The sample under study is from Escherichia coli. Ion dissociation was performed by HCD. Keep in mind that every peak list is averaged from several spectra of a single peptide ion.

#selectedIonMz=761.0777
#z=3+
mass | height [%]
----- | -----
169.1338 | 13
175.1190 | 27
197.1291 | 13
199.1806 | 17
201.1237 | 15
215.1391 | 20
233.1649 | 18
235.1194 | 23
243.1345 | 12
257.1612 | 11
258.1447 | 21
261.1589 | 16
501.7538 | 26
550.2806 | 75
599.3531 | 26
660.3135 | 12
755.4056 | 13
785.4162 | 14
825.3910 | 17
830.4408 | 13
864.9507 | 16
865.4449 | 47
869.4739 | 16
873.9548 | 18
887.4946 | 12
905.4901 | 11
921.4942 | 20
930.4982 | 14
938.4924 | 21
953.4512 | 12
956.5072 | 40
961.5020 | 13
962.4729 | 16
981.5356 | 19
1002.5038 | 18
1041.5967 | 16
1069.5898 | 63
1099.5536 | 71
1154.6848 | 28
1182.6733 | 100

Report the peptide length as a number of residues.
Its length is 19 residues.

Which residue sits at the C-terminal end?
Lysine, written K.

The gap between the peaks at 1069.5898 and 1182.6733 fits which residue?
Gap 113.0835: leucine or isoleucine (L/I), residue mass 113.0841.

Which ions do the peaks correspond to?
865.44 (y7+), 1002.50 (y8+ +H), 501.75 (y8++), 1099.55 (y9+ +P), 550.28 (y9++), 243.13 (b2+ +EI), 869.47 (b7+), 956.51 (b8+ +S), 1069.59 (b9+ +L), 1182.67 (b10+ +L), 830.44 (b14++), 873.95 (b15++ +S), 930.50 (b16++ +L), 257.16 (y2-H2O+), 258.14 (y2-NH3+), 938.49 (b8-H2O+), 864.95 (b15-H2O++), 921.49 (b16-H2O++), 215.14 (a2+), 1041.60 (a9+), 1154.68 (a10+), 755.41 (p-NH3+++), 201.12 (SL internal), 233.16 (LF-CO internal), 235.12 (PH internal), 261.16 (LF internal)

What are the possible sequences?
1. EILRDIESLLPHNESLFQK (prob. 0.99)

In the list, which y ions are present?
y7, y8 and y9.

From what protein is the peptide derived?
Magnesium transport protein CorA (corA, P0ABI4), residues 218 to 236.